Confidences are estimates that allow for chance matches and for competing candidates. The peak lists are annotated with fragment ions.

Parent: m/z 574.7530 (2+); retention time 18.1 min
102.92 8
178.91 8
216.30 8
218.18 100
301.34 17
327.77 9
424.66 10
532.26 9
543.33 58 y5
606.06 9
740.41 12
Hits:
* DDNNM[Oxidation]PVTAR (60%)
Measured neutral mass: 1147.491 Da

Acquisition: Material from Mus musculus was analysed. Digestion was done with trypsin. Instrument used: Q Exactive HF. Fragmentation used: HCD.